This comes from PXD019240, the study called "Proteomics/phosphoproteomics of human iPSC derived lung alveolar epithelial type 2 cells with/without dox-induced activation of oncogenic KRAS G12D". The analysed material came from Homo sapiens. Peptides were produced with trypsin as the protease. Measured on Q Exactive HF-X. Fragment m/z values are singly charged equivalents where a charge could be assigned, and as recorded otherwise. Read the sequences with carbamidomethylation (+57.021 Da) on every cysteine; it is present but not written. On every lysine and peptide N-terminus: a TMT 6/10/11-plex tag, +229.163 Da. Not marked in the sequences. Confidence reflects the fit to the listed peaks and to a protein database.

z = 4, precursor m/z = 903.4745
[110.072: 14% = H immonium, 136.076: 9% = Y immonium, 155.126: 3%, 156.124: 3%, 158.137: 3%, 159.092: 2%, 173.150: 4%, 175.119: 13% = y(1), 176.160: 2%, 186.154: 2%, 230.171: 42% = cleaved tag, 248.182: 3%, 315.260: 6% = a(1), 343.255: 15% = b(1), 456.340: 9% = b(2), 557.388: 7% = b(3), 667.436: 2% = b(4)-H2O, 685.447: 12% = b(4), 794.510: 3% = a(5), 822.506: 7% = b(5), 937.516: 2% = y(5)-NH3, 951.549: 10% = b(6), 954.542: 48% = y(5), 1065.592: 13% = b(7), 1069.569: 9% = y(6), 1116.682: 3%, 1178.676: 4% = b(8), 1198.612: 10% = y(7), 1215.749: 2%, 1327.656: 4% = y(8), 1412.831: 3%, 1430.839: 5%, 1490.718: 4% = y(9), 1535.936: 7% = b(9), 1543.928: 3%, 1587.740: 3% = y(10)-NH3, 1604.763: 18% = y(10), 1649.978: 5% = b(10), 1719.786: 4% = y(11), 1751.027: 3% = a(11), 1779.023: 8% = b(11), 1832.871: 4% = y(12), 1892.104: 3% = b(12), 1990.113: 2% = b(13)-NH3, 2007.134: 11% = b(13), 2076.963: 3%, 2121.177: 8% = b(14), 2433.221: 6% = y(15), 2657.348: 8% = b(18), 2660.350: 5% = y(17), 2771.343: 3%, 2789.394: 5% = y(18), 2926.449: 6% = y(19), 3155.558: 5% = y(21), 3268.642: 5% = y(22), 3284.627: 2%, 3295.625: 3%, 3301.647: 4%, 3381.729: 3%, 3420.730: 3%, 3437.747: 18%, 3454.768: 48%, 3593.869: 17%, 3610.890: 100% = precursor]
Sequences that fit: {"LLTQHENIKNEIDNYEEDYQKMR": "99%"}
Formula: C149[13C]12H255N38[15N]3O50S | Precursor error: -0.5 ppm | Matched intensity: 76% | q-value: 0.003 | Species: Homo sapiens | Precursor neutral mass: 3609.869 Da | Order not fixed by the main ion series: Y19-M22